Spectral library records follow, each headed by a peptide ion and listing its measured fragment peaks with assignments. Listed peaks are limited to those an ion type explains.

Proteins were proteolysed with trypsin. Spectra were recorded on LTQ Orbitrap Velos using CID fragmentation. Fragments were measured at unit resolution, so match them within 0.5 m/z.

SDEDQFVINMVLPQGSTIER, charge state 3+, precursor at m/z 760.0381
444.33 52 y8^2
500.77 16 y9^2
575.28 6 b5
590.49 8 b10^2
615.85 7 y11^2
639.80 19 b11^2
662.54 13 y6
673.03 38 y12^2
687.47 7 b12-H2O^2
696.41 26 b12^2
722.30 15 b6
729.61 92 y13^2
745.06 9 b13^2
790.51 6 y7
803.48 8 b7-H2O
821.41 38 b7
822.42 8 b7 isotope
852.73 17 y15^2
869.54 6 y8-H2O
887.54 100 y8
888.55 35 y8 isotope
916.64 6 y16^2
934.55 19 b8
935.48 6 b8 isotope
988.16 6 b18^2
1000.62 23 y9
1001.61 10 y9 isotope
1048.57 6 b9
1099.65 5 y10
1179.57 11 b10
1278.56 20 b11
1279.73 8 b11 isotope
1391.69 20 b12
1392.61 10 b12 isotope
Probability correct: 0.99

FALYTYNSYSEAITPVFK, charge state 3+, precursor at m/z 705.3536
294.20 8 y2
332.20 8 b3
467.33 6 a4
490.34 89 y4
491.42 20 y4 isotope
495.33 12 b4
496.58 10 y9^2
553.42 11 b9-H2O^2
577.87 7 y10^2
591.39 84 y5
592.45 22 y5 isotope
596.45 15 b5
597.33 6 b5 isotope
605.93 8 b10^2
661.55 39 b11-H2O^2
670.62 13 b11^2
686.53 20 y6-H2O
741.56 6 b6-H2O
753.54 8 b13-H2O^2
759.44 14 b6
760.31 8 b6 isotope
762.59 76 b13^2
775.64 42 y7
776.58 13 y7 isotope
801.66 10 y14-H2O^2
804.14 11 b14-H2O^2
810.71 10 y14^2
813.14 100 b14^2
873.41 9 b7
892.36 15 y15^2
904.61 11 y8
942.53 7 b8-H2O
948.82 11 y16^2
960.51 6 b8
984.77 13 b17^2
991.62 15 y9
992.56 6 y9 isotope
1105.53 6 b9-H2O
1123.57 11 b9
1124.62 7 b9 isotope
1192.68 6 b10-H2O
1339.55 11 b11
1410.66 20 b12
1411.66 14 b12 isotope
Probability correct: 0.99

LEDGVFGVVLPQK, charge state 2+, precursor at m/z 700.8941
372.25 55 y3
373.22 14 y3 isotope
485.36 58 y4
514.33 28 b5
584.45 34 y5
585.44 12 y5 isotope
661.29 20 b6
683.42 36 y6
684.25 16 y6 isotope
692.10 51 precursor-H2O^2
740.53 50 y7
741.54 18 y7 isotope
817.52 26 b8
818.53 10 b8 isotope
887.61 100 y8
888.62 52 y8 isotope
916.45 41 b9
917.51 22 b9 isotope
1029.58 55 b10
1030.66 23 b10 isotope
1158.72 27 y11
1159.68 14 y11 isotope
1254.80 9 b12
Probability correct: 0.99

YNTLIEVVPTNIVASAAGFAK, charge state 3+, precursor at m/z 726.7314
365.17 5 y3
422.26 15 y4
493.39 17 y5
564.34 16 y6
565.37 4 y6 isotope
587.42 5 b5-H2O
605.47 12 b5
606.58 5 b5 isotope
615.03 20 y13-H2O^2
624.07 100 y13^2
651.45 30 y7
652.44 6 y7 isotope
670.62 14 b12-H2O^2
673.60 65 y14^2
679.66 39 b12^2
764.76 12 b14^2
787.65 26 y16^2
808.26 10 b15^2
815.48 9 b7-H2O
816.48 10 b7-NH3
817.39 5 b7-NH3 isotope
821.50 46 y9
822.53 17 y9 isotope
833.48 29 b7
834.71 38 b16-H2O^2
843.91 14 y17^2 or b16^2
879.26 20 b17^2
907.76 10 b18^2
915.58 19 b8-NH3
916.63 8 b8-NH3 isotope
932.53 37 b8
933.63 15 b8 isotope
1246.81 8 y13
1247.81 5 y13 isotope
Probability correct: 0.99

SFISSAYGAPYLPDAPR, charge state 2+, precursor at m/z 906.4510
343.13 6 y3
555.29 49 y5
556.29 7 y5 isotope
575.29 3 b6-H2O
593.29 2 b6
668.36 6 y6
738.24 7 b7-H2O
756.43 4 b7
757.44 2 b7 isotope
795.28 5 b8-H2O
866.35 28 b9-H2O
867.47 5 b9-H2O isotope
884.38 39 b9
885.47 9 b9 isotope
928.51 100 y8
929.48 27 y8 isotope
999.50 9 y9
1000.52 4 y9 isotope
1056.56 32 y10
1057.58 9 y10 isotope
1144.60 5 b11
1145.64 3 b11 isotope
1219.58 15 y11
1220.63 5 y11 isotope
1239.57 11 b12-H2O
1240.66 3 b12-H2O isotope
1257.59 37 b12
1258.60 16 b12 isotope
1290.60 4 y12
1464.76 3 y14
1469.68 2 b14
1540.75 5 b15
1541.79 3 b15 isotope
Probability correct: 0.99